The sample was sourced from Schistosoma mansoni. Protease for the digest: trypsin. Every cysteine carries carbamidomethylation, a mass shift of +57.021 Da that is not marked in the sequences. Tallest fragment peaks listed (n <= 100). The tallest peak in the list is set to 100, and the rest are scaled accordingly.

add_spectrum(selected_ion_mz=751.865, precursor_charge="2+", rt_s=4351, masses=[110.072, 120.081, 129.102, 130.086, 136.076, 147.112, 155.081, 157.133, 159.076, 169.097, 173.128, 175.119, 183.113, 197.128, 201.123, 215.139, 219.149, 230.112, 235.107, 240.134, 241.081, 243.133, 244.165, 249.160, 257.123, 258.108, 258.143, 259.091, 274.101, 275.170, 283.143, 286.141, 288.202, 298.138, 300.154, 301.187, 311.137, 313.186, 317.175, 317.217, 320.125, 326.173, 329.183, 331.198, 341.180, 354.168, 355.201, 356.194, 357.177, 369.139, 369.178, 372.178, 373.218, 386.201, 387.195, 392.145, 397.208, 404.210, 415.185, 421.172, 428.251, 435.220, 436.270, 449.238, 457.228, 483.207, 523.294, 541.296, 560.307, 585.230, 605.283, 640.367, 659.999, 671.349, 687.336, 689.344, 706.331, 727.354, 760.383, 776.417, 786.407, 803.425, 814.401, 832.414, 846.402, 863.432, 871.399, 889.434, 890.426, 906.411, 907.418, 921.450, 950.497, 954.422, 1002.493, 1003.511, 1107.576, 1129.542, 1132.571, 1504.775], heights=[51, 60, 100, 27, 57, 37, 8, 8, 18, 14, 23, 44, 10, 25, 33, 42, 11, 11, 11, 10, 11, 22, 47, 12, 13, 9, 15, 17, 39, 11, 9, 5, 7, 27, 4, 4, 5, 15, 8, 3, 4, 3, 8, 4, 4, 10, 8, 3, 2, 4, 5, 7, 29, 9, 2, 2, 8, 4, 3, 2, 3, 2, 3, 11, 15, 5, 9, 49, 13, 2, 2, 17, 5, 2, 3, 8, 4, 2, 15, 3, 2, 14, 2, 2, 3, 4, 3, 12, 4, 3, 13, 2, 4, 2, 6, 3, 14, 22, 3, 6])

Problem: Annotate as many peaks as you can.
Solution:
ion	m/z
y1 +K	147.112
y2 +Q	275.170
y3 +E	404.210
y5 +GV	560.307
y6 +E	689.344
y7 +A	760.383
y8 +E	889.434
y9 +L	1002.493
y12 2+ +LEE	687.336
b2 +EL	243.133
b3 +E	372.178
y1-H2O	129.102
y1-NH3	130.086
y2-NH3	258.143
y3-H2O	386.201
y3-NH3	387.195
y6-H2O	671.349
y8-H2O	871.399
b3-H2O	354.168
b4-H2O	483.207
a2	215.139

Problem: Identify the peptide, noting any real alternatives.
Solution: ELEELEAEGVEQK, 99%

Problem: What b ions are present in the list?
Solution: b2 and b3.

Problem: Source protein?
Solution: Snf7-related (G4VK88), residues 163 to 175.

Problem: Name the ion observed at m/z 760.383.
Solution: m/z: 760.383 | Ion: y7 | Description: the last 7 residues (AEGVEQK), charge 1+

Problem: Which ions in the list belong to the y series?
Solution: y1, y2, y3, y5, y6, y7, y8, y9 and y12.